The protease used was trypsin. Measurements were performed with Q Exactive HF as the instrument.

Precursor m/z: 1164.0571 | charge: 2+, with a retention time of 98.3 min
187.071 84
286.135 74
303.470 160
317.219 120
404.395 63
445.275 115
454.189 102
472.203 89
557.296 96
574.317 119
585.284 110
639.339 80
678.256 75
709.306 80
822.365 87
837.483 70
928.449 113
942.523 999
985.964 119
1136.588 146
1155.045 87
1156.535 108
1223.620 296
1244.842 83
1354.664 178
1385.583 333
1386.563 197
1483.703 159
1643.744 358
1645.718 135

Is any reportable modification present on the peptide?
Yes, carbamidomethylation on C8.

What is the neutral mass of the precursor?
2326.100 Da; that is (m/z − 1.00728) times 2.

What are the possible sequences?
{"GEGIDLVC(cam)EMSGHPSAIEQGLK": 0.99}

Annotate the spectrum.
{"187.071": "b2", "317.219": "y3", "445.275": "y4", "454.189": "b5-H2O", "472.203": "b5", "557.296": "y5-NH3", "574.317": "y5", "585.284": "b6", "822.365": "y15^2", "928.449": "y17^2", "942.523": "y9", "985.964": "y18^2", "1136.588": "y11", "1155.045": "prec-H2O^2", "1223.620": "y12", "1354.664": "y13", "1385.583": "b13", "1483.703": "y14", "1643.744": "y15"}

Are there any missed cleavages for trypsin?
No missed sites.

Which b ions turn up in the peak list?
b2, b5, b6 and b13.

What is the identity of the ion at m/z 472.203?
The annotation at m/z 472.203 is b5, which stands for the first 5 residues (GEGID), charge 1+.

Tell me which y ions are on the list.
y3, y4, y5, y9, y11, y12, y13, y14, y15, y17 and y18.